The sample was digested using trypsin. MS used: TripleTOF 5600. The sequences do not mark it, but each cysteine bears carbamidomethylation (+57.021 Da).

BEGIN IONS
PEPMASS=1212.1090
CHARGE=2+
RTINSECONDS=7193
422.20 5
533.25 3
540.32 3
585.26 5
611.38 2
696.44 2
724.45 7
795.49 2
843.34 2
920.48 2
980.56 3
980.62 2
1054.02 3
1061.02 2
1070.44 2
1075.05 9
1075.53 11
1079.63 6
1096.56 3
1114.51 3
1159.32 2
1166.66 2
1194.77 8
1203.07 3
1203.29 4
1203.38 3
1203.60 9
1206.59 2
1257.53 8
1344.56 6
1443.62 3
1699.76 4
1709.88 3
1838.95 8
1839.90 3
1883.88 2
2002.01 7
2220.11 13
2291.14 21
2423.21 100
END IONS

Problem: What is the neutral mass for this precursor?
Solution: M = (m/z − 1.00728) × 2 = 2422.203 Da.

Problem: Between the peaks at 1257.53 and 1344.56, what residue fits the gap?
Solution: The step is 87.03; serine (S) has residue mass 87.03 and matches it.

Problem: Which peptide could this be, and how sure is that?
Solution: LVEVVAIANAVSGNKDEEYFAAN
Match confidence: 99%

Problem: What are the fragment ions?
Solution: 422.20 [y4]; 585.26 [y5]; 843.34 [y7]; 1257.53 [y11]; 1344.56 [y12]; 1443.62 [y13]; 1699.76 [y16]; 1883.88 [y18]; 611.38 [b6]; 724.45 [b7]; 795.49 [b8]; 980.56 [b10]; 1079.63 [b11]; 1166.66 [b12]; 1709.88 [b17]; 1838.95 [b18]; 2002.01 [b19]; 1075.05 [b20^2]; 2220.11 [b21]; 2291.14 [b22]; 1203.07 [parent-18^2]; 1203.60 [parent-17^2]; 2423.21 [parent]

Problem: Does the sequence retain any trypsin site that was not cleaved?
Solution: 1 missed, following K15.

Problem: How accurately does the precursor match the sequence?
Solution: The m/z should be 1212.1081 in theory, so the error is +0.8 ppm.

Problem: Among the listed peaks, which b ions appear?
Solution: b6, b7, b8, b10, b11, b12, b17, b18, b19, b20, b21 and b22.